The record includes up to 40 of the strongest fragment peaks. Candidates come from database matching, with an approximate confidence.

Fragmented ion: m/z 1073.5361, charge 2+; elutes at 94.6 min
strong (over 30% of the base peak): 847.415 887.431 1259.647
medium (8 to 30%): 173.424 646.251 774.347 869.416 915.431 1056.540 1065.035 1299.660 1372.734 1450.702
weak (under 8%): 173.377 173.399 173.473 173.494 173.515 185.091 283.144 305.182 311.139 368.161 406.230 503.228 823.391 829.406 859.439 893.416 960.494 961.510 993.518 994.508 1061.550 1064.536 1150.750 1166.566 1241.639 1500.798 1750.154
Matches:
* FYGYDKIPTTLPSGEATTGK	very high
Modified residues: none; Formula: C98H148N22O32; Calculated mass: 2145.0630 Da; Precursor mass error: -2.5 ppm; Matched intensity: 72%; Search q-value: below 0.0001; Precursor neutral mass: 2145.058 Da; Order not fixed by the main ion series: F1-Y2, Y4-D5, P8-T9, P12-A16, T18-K20
Annotation: y13 at 1259.65; b7 at 887.43; y9 at 847.42; b7-H2O at 869.42; b6 at 774.35; b5 at 646.25; y14 at 1372.73; parent-NH3++ at 1065.04; b11 at 1299.66; b3 at 368.16; y10 at 960.49; a7 at 859.44; a2 at 283.14; y13-H2O at 1241.64; y9-H2O at 829.41; y11 at 1061.55; y3 at 305.18; y4 at 406.23; parent-H2O++ at 1064.54; b2 at 311.14; int(PS) at 185.09

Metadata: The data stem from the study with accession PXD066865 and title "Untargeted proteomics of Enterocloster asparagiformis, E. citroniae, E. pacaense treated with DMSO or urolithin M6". The sample: material: cell lysate; treatment: vehicle (DMSO); time: 4 h. Proteins were cut into peptides with trypsin. What were the spectra measured on? Orbitrap Fusion.